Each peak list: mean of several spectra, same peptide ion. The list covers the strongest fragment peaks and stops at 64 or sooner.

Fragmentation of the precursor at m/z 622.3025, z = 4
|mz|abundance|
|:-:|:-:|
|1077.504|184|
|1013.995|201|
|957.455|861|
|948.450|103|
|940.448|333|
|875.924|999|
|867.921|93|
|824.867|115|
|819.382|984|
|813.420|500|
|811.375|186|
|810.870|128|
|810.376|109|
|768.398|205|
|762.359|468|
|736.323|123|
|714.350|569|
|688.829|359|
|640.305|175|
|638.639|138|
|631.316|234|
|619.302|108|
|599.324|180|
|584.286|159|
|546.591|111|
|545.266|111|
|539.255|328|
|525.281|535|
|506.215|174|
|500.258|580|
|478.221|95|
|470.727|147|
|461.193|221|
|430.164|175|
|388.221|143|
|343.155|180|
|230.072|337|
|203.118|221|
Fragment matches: 203.12 a2 | 230.07 int(N(+0.98)N) | 343.16 int(N(+0.98)NI) | 388.22 y4 | 470.73 y9^2 | 506.22 int(N(+0.98)NIY) | 525.28 y5 | 539.26 y10^2 | 546.59 y15^3 | 584.29 y16^3 | 631.32 y12^2 | 638.64 y17^3 | 640.31 y6 | 688.83 y13^2 | 714.35 y19^3 | 736.32 b6 | 762.36 y14^2 | 768.40 y7 | 810.38 y15-H2O^2 | 810.87 y15-NH3^2 | 811.38 y15-NH3^2+i | 819.38 y15^2 | 875.92 y16^2 | 940.45 y9 | 948.45 y17-H2O^2 | 957.46 y17^2 | 1014.00 y18^2 | 1077.50 y10
Likeliest peptide: MVN(+0.98)NIYLNFDALHGDKDHGGVR - low, 60%; else MVNN(+0.98)IYLNFDALHGDKDHGGVR - low, 40%
Too few site-determining ions to place the modification firmly.

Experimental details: Sampled organism(s): Zea mays. Tandem mass spectra were obtained by CID.